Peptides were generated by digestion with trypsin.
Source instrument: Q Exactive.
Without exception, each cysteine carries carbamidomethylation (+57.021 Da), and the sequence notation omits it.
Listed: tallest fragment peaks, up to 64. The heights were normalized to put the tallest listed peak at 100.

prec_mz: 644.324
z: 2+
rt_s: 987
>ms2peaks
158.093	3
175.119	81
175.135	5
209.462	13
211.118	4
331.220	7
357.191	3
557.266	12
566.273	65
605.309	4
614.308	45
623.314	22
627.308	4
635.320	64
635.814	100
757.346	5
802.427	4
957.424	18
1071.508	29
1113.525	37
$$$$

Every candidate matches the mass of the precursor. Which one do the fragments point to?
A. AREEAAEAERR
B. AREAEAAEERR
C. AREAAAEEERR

Choice A (AREEAAEAERR). The counts of b and y ions that match are 8 for A, 6 for B and 6 for C.

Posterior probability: 99%
Peak assignments: y1 (175.12); y2 (331.22); y7 (802.43); b3 (357.19); b5 (557.27); b7 (757.35); b9 (957.42); b10 (1113.53); y1-NH3 (158.09); b2-NH3 (211.12); precursor-H2O 2+ (635.32); precursor-NH3 2+ (635.81)